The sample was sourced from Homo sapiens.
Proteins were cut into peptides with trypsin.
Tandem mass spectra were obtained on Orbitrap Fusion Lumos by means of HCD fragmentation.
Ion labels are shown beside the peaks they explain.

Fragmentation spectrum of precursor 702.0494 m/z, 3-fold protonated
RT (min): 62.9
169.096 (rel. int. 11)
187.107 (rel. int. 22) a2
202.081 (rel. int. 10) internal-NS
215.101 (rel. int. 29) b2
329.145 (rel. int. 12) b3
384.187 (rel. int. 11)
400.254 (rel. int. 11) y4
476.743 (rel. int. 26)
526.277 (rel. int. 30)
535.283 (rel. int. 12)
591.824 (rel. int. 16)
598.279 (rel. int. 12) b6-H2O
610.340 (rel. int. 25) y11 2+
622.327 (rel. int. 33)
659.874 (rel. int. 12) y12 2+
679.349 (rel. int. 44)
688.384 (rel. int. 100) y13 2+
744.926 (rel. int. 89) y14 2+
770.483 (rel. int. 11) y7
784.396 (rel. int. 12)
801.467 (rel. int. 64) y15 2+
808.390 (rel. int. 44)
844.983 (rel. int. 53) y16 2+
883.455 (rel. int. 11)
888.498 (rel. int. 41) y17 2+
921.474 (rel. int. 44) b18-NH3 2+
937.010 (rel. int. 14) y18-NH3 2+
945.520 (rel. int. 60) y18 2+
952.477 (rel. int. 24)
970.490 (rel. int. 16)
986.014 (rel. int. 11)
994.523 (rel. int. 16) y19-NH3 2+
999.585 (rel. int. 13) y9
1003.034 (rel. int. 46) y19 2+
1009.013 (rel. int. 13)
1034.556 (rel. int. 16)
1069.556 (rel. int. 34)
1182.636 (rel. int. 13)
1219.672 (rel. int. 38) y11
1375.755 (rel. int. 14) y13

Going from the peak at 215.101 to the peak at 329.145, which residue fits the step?
The residue matching the gap of 114.044 is asparagine (N), residue mass 114.043.

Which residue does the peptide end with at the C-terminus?
That is lysine (K).

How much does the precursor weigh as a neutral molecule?
2103.126 Da, calculated as (m/z − 1.00728) × 3.

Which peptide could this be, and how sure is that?
VN[+0.9840]NSSLIGVGYTQTLRPGVK
Certainty: 99%
Other contenders: none

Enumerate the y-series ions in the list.
y4, y7, y9, y11, y12, y13, y14, y15, y16, y17, y18 and y19.

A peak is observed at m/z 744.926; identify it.
The ion observed at m/z 744.926 is y14 2+. It represents the last 14 residues (IGVGYTQTLRPGVK), charge 2+.

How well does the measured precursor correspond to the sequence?
Calc. m/z 702.0514, error -2.9 ppm.

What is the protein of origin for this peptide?
Non-selective voltage-gated ion channel VDAC2 (VDAC2, P45880), residues 248 to 267.